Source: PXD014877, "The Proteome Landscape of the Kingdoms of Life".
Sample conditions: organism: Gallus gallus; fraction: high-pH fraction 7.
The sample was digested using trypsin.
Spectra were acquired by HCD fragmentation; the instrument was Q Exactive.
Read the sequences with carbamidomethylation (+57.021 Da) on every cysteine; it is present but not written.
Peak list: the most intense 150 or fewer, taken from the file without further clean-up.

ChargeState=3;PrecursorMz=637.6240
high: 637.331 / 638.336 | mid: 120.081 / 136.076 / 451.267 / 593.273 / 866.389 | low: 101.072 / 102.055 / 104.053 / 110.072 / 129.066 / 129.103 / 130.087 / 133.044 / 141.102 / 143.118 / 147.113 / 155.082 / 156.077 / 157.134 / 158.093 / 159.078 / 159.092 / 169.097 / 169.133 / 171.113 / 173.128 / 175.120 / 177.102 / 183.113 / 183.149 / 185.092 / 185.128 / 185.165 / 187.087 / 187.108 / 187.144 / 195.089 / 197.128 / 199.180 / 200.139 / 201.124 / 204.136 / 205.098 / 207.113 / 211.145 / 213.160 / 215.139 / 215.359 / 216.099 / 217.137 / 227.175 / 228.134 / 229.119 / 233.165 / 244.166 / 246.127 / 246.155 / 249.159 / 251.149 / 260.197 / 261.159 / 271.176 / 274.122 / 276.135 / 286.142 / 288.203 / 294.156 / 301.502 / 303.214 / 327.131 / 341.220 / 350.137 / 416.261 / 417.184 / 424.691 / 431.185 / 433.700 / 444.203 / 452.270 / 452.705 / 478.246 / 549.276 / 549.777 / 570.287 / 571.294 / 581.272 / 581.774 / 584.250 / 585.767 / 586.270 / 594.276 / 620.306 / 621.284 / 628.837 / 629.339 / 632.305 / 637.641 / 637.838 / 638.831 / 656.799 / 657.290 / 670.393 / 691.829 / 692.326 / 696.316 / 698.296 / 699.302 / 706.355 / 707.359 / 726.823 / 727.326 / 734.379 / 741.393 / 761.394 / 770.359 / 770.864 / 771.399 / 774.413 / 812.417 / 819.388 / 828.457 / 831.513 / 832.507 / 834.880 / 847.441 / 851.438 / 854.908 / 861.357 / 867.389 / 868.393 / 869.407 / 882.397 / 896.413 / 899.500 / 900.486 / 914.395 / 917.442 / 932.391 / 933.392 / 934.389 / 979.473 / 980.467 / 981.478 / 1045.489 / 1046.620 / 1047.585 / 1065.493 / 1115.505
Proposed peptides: {"AM(ox)EHVGGYALCLDMTAR": "99%"}
Share of listed intensity explained: 25%
Bonds covered: 10 of 16
Taxon: Gallus gallus
Termini: one end was not made by the enzyme
Annotated peaks: {"175.120": "y1", "246.155": "y2", "478.246": "y4", "593.273": "y5", "706.355": "y6", "866.389": "y7", "433.700": "y7 2+", "979.473": "y8", "584.250": "b5", "698.296": "b7", "861.357": "b8", "431.185": "b8 2+", "932.391": "b9", "1045.489": "b10", "158.093": "y1-NH3", "424.691": "y7-H2O 2+", "155.082": "b2-CH4SO", "868.393": "b9-CH4SO", "914.395": "b9-H2O", "981.478": "b10-CH4SO", "294.156": "HVG internal", "102.055": "immonium E", "104.053": "immonium M", "110.072": "immonium H", "133.044": "immonium C(cam)", "136.076": "immonium Y", "594.276": "y5 13C", "707.359": "y6 13C", "867.389": "y7 13C", "933.392": "b9 13C", "934.389": "b9 13C2"}